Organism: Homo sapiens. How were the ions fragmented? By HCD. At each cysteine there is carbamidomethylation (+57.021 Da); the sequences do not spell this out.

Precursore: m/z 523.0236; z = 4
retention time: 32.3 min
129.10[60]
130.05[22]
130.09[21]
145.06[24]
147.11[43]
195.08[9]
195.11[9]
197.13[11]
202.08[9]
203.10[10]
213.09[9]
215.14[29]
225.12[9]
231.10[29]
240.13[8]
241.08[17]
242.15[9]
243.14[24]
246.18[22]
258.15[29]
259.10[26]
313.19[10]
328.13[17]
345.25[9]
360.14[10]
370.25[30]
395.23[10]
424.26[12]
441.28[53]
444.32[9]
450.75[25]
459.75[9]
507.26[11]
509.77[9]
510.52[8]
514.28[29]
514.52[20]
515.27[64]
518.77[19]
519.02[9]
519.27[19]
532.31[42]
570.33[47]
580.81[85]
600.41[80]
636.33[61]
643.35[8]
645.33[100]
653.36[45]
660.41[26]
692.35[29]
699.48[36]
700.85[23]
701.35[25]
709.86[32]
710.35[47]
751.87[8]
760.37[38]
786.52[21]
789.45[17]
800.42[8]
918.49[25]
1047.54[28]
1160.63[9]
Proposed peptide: KLQAETEELEEEKSGLQK
Posterior probability: 0.99
Modified residues: none
Calculated mass: 2088.0586 Da
Precursor error: +3.2 ppm
Explained intensity: 78%
Source protein: Fos-related antigen 2 (FOSL2, P15408)
Protein's organism: Homo sapiens
Ion assignments: {"147.11": "y1 +K", "532.31": "y5", "660.41": "y6 +K", "789.45": "y7 +E", "395.23": "y7 2+", "918.49": "y8 +E", "459.75": "y8 2+", "1047.54": "y9 +E", "1160.63": "y10 +L", "580.81": "y10 2+", "645.33": "y11 2+ +E", "709.86": "y12 2+ +E", "760.37": "y13 2+ +T", "507.26": "y13 3+", "370.25": "b3 +KLQ", "441.28": "b4 +A", "570.33": "b5 +E", "800.42": "b7 +TE", "129.10": "y1-H2O", "130.09": "y1-NH3", "258.15": "y2-NH3", "450.75": "y8-H2O 2+", "515.27": "y9-H2O 2+", "636.33": "y11-H2O 2+", "700.85": "y12-H2O 2+", "751.87": "y13-NH3 2+", "424.26": "b4-NH3", "653.36": "b6-H2O", "518.77": "precursor-NH3 4+", "145.06": "internal SG", "203.10": "internal ET-CO", "213.09": "internal ET-H2O", "215.14": "internal EL-CO", "225.12": "internal EL-H2O", "231.10": "internal ET", "241.08": "internal EE-H2O", "242.15": "internal LQ", "243.14": "internal EL", "259.10": "internal EE", "313.19": "internal LQA", "360.14": "internal ETE", "519.02": "precursor-NH3 4+ isotope", "519.27": "precursor-NH3 4+ 2nd isotope", "701.35": "y12-H2O 2+ isotope", "710.35": "y12 2+ isotope"}